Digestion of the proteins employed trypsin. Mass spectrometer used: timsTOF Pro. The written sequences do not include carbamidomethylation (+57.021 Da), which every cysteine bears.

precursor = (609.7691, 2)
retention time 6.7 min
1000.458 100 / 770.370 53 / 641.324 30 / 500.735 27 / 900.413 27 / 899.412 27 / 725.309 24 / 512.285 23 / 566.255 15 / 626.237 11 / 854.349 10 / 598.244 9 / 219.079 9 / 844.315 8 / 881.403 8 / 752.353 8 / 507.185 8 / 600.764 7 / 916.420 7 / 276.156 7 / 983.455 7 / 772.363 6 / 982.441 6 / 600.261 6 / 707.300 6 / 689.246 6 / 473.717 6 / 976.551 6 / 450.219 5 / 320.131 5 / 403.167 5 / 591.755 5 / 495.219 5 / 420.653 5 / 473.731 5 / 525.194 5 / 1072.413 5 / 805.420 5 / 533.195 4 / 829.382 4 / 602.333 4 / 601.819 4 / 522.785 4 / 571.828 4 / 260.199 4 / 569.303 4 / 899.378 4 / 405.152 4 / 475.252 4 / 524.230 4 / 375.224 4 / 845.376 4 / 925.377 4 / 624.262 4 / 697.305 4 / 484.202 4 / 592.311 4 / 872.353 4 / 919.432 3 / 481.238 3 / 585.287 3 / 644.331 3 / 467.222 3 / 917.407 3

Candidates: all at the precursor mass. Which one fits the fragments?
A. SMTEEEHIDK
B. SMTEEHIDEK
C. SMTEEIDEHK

A, that is, SMTEEEHIDK.

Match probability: 99%
Annotated peaks:
b(2) 219.079
b(3) 320.131
y(3) 375.224
internal-EHID 495.219
y(8)++ 500.735
y(4) 512.285
internal-EEEH 525.194
y(9)++ 566.255
prec-H2O++ 600.764
y(5) 641.324
b(6)-H2O 689.246
y(6)-H2O 752.353
y(6) 770.370
b(7) 844.315
y(7)-H2O 881.403
y(7) 899.412
y(7) 13C 900.413
y(8)-H2O 982.441
y(8) 1000.458
b(9) 1072.413